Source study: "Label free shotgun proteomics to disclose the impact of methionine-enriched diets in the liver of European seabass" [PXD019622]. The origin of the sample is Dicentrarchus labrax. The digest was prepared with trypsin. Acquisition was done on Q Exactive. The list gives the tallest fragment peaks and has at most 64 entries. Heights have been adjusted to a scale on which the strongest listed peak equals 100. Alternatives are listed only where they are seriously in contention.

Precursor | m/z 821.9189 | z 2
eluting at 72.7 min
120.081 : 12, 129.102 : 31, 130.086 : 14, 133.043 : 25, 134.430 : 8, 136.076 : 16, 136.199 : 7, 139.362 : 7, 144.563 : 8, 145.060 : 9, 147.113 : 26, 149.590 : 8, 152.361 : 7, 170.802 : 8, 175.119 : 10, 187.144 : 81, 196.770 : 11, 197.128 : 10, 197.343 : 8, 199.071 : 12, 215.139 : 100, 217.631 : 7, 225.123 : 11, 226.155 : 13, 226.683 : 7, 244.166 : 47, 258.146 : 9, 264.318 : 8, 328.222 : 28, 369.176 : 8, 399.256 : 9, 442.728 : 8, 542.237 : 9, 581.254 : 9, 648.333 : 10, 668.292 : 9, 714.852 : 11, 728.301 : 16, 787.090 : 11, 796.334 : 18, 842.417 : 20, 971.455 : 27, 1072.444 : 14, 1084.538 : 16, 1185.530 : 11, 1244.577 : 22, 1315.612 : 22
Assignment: TIIAC(cam)IEGHQFEPK, probability 0.99
Modifications: carbamidomethylation on C5 | Explained intensity: 67% | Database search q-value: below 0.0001 | Neutral mass: 1641.823 Da | Residues the ladder does not order: T1-I2, G8-H9, Q10-E12
Marked peaks: y1 (147.113); y2 (244.166); y5 (648.333); y7 (842.417); y8 (971.455); y9 (1084.538); y10 (1244.577); y11 (1315.612); y12^2 (714.852); b2 (215.139); b3 (328.222); b4 (399.256); y1-18 (129.102); y1-17 (130.086); y2-18 (226.155); b2-18 (197.128); a2 (187.144); int HQFE (542.237); F immonium (120.081); C(cam) immonium (133.043)